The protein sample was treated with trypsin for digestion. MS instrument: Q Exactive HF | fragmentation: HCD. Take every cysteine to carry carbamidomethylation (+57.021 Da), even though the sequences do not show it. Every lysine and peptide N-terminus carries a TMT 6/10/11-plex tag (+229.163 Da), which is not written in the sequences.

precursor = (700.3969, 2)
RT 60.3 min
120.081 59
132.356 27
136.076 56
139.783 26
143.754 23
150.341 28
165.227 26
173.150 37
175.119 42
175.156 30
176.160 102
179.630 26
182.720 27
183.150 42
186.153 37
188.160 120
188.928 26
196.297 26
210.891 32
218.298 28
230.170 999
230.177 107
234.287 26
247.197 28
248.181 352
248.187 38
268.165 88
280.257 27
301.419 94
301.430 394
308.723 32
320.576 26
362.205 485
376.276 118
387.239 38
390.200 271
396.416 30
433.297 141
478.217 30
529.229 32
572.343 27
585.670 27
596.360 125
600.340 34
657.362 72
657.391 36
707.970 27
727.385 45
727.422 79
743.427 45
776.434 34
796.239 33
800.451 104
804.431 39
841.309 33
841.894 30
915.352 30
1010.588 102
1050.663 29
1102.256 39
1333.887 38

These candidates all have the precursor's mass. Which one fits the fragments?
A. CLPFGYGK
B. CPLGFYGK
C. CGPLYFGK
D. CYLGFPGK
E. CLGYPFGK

The answer is CPLGFYGK, option B.

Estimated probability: 99%
Annotated peaks:
y1: 376.276
y2: 433.297
y3: 596.360
y4: 743.427
y5: 800.451
y7: 1010.588
b1: 390.200
b3: 600.340
b4: 657.362
b5: 804.431
a1: 362.205
a3: 572.343
a5: 776.434
internal PLG: 268.165
F immonium: 120.081
Y immonium: 136.076
cleaved tag: 230.170